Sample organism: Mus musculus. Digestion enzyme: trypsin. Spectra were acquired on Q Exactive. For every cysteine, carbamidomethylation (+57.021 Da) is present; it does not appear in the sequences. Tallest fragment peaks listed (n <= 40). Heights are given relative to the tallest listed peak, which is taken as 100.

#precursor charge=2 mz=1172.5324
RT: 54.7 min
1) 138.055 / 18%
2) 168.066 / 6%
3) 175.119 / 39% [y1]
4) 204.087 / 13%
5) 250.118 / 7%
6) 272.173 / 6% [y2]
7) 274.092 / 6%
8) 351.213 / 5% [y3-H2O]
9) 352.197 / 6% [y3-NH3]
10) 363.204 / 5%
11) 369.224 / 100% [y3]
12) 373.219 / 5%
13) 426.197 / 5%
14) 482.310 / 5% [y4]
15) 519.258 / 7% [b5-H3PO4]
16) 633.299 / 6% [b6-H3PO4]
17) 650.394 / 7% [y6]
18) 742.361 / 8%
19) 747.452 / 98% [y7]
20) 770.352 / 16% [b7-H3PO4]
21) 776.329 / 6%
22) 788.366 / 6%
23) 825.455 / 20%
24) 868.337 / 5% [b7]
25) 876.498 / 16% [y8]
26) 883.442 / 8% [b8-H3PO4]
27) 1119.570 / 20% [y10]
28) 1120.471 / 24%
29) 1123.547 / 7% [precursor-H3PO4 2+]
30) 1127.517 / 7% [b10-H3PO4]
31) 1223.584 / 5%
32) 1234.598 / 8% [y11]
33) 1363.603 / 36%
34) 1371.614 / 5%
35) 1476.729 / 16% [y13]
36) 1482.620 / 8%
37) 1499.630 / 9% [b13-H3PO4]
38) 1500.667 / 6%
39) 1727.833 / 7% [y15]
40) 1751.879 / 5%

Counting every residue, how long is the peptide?
A total of 20 residues.

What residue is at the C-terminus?
Arginine, symbol R.

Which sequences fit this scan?
(-17.03)-QS(+79.97)PLQNHLEDNEEPPALPPR, near certain

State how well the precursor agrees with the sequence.
The theoretical value, m/z 1172.5339, yields a relative error of -1.3 ppm.

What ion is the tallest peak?
The peak at m/z 369.224 is the ion y3, which here means the last 3 residues (PPR), charge 1+.